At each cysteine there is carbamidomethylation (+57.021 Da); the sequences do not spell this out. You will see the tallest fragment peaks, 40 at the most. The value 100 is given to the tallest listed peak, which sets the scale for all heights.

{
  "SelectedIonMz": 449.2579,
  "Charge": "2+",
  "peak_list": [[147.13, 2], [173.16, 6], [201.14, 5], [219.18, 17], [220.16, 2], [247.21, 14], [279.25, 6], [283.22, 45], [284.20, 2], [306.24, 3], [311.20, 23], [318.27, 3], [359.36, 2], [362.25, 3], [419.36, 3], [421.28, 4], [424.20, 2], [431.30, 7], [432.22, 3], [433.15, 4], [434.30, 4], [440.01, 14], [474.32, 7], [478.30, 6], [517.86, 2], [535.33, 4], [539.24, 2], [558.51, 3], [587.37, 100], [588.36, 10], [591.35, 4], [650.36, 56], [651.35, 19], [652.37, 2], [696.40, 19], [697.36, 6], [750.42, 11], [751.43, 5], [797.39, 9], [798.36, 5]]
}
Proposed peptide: FYLDIVK
Probability: 0.99
Alternative assignments: none in contention
Chemical formula: C45H68N8O11
Matched intensity: 51%
Cleavages seen: 6 of 6
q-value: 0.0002
Observed mass: 896.501 Da
Residues whose order the peaks leave open: none
Interpreted peaks: [(147.13, "y1+"), (283.22, "a2+"), (311.20, "b2+"), (359.36, "y3+"), (424.20, "b3+"), (440.01, "precursor-H2O++"), (474.32, "y4+"), (539.24, "b4+"), (587.37, "y5+"), (588.36, "y5+ isotope"), (652.37, "b5+"), (750.42, "y6+"), (751.43, "b6+")]

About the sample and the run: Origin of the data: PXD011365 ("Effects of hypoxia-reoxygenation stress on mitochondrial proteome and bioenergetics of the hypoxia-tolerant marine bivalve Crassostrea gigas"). Sample: Magallana gigas. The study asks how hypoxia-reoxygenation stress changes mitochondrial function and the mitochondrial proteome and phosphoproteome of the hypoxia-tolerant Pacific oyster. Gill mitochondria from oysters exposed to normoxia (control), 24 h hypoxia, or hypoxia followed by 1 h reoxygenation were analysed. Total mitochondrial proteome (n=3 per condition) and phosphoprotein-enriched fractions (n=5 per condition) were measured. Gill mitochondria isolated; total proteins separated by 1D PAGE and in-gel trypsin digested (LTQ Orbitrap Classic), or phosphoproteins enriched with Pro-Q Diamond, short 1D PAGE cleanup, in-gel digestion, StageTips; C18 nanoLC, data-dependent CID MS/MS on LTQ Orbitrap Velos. Protease: trypsin. The fragment scans are low resolution (about ±0.5 m/z).